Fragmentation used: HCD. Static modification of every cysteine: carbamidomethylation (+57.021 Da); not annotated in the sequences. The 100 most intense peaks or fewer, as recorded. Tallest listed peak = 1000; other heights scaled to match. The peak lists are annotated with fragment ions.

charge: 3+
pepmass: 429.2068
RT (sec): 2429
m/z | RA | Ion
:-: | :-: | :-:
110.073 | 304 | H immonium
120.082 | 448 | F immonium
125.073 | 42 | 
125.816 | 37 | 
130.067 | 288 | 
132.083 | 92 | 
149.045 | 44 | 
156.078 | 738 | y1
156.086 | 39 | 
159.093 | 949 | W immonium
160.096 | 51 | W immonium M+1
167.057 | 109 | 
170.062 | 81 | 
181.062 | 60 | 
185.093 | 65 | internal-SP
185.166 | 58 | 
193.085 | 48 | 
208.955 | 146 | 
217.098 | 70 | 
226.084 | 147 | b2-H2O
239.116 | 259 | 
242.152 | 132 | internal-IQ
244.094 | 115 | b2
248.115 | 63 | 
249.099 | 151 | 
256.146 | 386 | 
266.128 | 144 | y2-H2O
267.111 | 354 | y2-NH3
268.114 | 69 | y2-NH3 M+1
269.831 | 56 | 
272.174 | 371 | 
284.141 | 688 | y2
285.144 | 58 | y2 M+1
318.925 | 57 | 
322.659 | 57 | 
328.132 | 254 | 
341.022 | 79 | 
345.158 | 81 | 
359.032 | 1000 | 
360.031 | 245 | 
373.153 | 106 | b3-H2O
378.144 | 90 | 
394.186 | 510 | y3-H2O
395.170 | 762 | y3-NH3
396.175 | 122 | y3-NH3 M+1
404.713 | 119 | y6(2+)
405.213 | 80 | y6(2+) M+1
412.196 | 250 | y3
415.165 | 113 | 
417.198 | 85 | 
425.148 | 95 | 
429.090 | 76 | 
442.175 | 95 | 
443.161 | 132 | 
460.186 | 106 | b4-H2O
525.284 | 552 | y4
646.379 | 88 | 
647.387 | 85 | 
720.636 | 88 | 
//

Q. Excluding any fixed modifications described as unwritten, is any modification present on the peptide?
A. None to report.

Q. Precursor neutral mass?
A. 1284.599 Da, obtained as 3 × (m/z − 1.00728).

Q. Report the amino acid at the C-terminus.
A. Residue: histidine (H).

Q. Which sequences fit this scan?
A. ENFSPWIQQH
Reliability: 0.99
Close rivals: -

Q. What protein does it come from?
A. Apoptosis facilitator Bcl-2-like protein 14 (BCL2L14, Q9BZR8), residues 303 to 312.

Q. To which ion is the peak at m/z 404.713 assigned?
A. The ion y6(2+) gives the peak at m/z 404.713; it corresponds to the last 6 residues (PWIQQH), charge 2+.

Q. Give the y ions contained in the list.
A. y1, y2, y3, y4 and y6.

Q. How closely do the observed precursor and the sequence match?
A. With a calculated m/z of 429.2035, the error comes to +7.6 ppm.